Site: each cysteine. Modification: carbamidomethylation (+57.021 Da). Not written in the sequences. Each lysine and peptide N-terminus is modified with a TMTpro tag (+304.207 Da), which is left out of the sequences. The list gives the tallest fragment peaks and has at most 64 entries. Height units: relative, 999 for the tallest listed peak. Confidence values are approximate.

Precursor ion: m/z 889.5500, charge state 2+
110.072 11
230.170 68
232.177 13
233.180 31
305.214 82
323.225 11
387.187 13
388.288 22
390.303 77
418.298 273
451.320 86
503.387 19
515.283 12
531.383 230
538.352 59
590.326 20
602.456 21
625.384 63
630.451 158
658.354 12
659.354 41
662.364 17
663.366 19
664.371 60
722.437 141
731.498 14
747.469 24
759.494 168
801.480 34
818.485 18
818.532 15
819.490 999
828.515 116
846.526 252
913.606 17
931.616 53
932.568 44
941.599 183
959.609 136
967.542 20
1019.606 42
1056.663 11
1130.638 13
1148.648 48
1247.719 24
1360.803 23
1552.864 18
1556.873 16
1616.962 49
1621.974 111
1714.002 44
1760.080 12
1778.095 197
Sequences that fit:
1. LLVESLPPSSK (0.99)
Modified residues: only the fixed ones
Formula: C69[13C]14H142N14[15N]4O23
Monoisotopic mass: 1777.0846 Da
Backbone bonds with an ion: 10 of 10
From protein: Talin-2 isoform X1 (TLN2, A0A9F2NHH7)
Neutral mass: 1777.085 Da
Residues whose order the peaks leave open: none
Peak identities:
110.072 11 unknown
230.170 68 unknown
232.177 13 unknown
233.180 31 unknown
305.214 82 intact tag
323.225 11 unknown
387.187 13 unknown
388.288 22 unknown
390.303 77 a1
418.298 273 b1
451.320 86 y1
503.387 19 a2
515.283 12 unknown
531.383 230 b2
538.352 59 y2
590.326 20 unknown
602.456 21 a3
625.384 63 y3
630.451 158 b3
658.354 12 unknown
659.354 41 unknown
662.364 17 unknown
663.366 19 unknown
664.371 60 unknown
722.437 141 y4
731.498 14 a4
747.469 24 unknown
759.494 168 b4
801.480 34 y5-H2O
818.485 18 unknown
818.532 15 a5
819.490 999 y5
828.515 116 b5-H2O
846.526 252 b5
913.606 17 unknown
931.616 53 a6
932.568 44 y6
941.599 183 b6-H2O
959.609 136 b6
967.542 20 unknown
1019.606 42 y7
1056.663 11 b7
1130.638 13 y8-H2O
1148.648 48 y8
1247.719 24 y9
1360.803 23 y10
1552.864 18 unknown
1556.873 16 unknown
1616.962 49 unknown
1621.974 111 unknown
1714.002 44 unknown
1760.080 12 unknown
1778.095 197 precursor

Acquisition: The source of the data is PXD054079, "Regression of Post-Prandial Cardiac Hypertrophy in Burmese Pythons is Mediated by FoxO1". organism=Python bivittatus. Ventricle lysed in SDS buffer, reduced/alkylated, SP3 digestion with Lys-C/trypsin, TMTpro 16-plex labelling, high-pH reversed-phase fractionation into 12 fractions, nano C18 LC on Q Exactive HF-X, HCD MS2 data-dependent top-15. Sample details: material: heart ventricle tissue; mixed: pooled feeding timepoints (TMT multiplex). Protein cleavage by trypsin. Instrument used: Q Exactive HF-X. Charge deconvolution was applied to those fragments whose charge was readable.